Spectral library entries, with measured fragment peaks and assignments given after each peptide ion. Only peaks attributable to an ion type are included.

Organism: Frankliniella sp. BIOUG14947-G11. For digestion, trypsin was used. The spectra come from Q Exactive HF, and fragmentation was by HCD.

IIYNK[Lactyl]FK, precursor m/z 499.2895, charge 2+
771.40,100.0 = y5|199.18,74.1 = a2|478.23,19.6 = int YNK[Lactyl]|884.49,19.1 = y6|227.18,14.9 = b2|608.34,14.5 = y4|494.29,13.1 = y3|136.08,9.6 = immonium Y|754.38,4.9 = y5-NH3|294.18,4.8 = y2|
591.31,4.4 = y4-NH3|147.11,3.3 = y1|129.10,2.6 = y1-H2O|625.30,2.6 = int YNK[Lactyl]F|278.11,2.5 = int YN
Estimated confidence: 0.90

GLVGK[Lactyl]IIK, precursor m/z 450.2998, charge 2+
143.12,100.0 = a2|630.42,99.2 = y5|729.48,77.4 = y6|171.11,39.0 = b2|357.21,24.9 = int VGK[Lactyl]|147.11,19.4 = y1|365.25,18.9 = y6^2|371.23,15.5 = int GK[Lactyl]I|470.30,13.2 = int LVGK[Lactyl]|258.14,11.9 = int GK[Lactyl]|
260.20,11.0 = y2|129.10,9.2 = y1-H2O|373.28,8.3 = y3|573.39,7.4 = y4|130.09,5.8 = y1-NH3
Estimated confidence: 0.90